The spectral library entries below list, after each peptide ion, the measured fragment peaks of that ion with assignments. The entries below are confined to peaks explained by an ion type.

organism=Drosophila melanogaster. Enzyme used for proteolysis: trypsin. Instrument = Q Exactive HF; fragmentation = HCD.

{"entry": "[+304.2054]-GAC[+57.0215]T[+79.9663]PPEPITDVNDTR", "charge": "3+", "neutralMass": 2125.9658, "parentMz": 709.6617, "mz": [102.054, 112.086, 133.042, 158.091, 175.117, 276.163, 324.152, 362.228, 391.190, 405.268, 427.216, 433.262, 505.232, 593.293, 604.296, 676.329, 719.329, 820.368, 933.446, 1030.505], "y": [27, 12, 4, 8, 52, 100, 21, 36, 14, 11, 5, 40, 4, 11, 19, 55, 5, 28, 3, 28], "assignment": ["immonium E", "immonium R-NH3", "immonium C(cam)", "y1-NH3", "y1", "y2", "internal PPE", "b1", "y3", "a2", "internal PITD", "b2", "y4", "b3", "y5", "b4-H3PO4", "y6", "y7", "y8", "y9"]}
Reliability: almost certain, 99%

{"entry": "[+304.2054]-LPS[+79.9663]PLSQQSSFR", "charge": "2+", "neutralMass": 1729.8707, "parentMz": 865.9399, "mz": [101.070, 175.117, 216.096, 305.206, 390.295, 418.289, 584.361, 624.304, 752.358, 839.387, 1032.504, 1049.520, 1215.600], "y": [2, 11, 2, 25, 22, 100, 8, 3, 2, 3, 3, 17, 60], "assignment": ["immonium Q", "y1", "internal SQ", "tag ion", "a1", "b1", "b3-H3PO4", "y5", "y6", "y7", "y9-NH3", "y9", "y11-H3PO4"]}
Reliability: almost certain, 99%